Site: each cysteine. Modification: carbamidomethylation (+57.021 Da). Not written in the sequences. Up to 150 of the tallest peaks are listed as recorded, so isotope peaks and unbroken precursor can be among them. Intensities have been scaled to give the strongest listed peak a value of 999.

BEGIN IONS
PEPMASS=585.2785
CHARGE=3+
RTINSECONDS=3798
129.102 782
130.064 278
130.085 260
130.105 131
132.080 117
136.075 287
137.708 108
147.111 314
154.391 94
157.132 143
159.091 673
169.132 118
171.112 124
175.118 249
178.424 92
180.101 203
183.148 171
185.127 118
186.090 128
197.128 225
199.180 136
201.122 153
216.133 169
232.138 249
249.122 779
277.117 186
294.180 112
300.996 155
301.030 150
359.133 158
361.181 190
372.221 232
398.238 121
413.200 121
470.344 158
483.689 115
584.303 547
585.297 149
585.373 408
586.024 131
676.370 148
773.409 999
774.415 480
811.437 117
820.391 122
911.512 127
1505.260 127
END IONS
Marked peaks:
y(1) +R: 175.118
y(2) +G: 232.138
y(3) +Q[Deamidated]: 361.181
y(7): 773.409
b(2) +FE: 277.117
a(2): 249.122
int. WGD: 359.133
Imm-W: 159.091
y(7) isotope: 774.415
ID: FEWGDMSKPTTLQ[Deamidated]GR (80%)

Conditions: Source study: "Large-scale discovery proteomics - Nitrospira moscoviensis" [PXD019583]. Organism(s): Nitrospira moscoviensis. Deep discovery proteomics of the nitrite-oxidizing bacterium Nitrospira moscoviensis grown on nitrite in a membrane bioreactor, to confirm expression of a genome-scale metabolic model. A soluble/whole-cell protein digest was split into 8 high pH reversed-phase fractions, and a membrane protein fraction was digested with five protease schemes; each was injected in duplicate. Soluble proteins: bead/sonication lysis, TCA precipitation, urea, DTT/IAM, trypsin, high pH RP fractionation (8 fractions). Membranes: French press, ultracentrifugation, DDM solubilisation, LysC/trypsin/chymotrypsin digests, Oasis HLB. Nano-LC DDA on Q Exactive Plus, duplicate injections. Sample conditions: run type: fraction series; strain: M-1; genome: NZ_CP011801.1; material: cells; medium: NOB mineral salts medium with nitrite; setting: membrane bioreactor, steady state; extract: soluble protein fraction, high pH reversed-phase fractionated; fraction: high pH fraction 5. The proteins were cleaved with trypsin.